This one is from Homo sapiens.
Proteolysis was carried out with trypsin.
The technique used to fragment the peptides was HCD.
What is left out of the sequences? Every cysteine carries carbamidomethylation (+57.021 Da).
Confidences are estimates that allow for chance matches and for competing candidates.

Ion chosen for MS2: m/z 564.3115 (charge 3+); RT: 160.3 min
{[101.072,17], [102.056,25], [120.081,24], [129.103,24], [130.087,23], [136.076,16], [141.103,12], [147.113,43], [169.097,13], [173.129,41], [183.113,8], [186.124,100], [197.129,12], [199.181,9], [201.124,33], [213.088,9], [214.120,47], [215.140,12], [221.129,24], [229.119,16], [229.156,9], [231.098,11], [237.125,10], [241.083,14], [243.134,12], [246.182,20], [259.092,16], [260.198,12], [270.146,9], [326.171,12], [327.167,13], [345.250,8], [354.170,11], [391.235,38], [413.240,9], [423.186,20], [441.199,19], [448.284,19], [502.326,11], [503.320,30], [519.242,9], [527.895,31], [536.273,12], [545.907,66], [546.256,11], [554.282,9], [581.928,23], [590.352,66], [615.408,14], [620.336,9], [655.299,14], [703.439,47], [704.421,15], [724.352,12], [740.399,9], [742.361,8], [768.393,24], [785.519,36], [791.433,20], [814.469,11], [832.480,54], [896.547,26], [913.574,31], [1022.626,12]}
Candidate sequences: {"EEISLSTVELSGTVVK": "near certain, 99%"}
Monoisotopic mass: 1689.9036 Da; Matched intensity: 36%; Organism: Homo sapiens
Peak labels:
y1: 147.11
y2: 246.18
y3: 345.25
y3²⁺: 173.13
y5: 503.32
y6: 590.35
y7: 703.44
y8: 832.48
b2: 259.09
y1-H2O: 129.10
y1-NH3: 130.09
y2-NH3: 229.16
y4-NH3²⁺: 215.14
y8-H2O: 814.47
b2-H2O: 241.08
b3-H2O: 354.17
b4-H2O: 441.20
b5-H2O: 554.28
b7-H2O: 742.36
a1: 102.06
a2: 231.10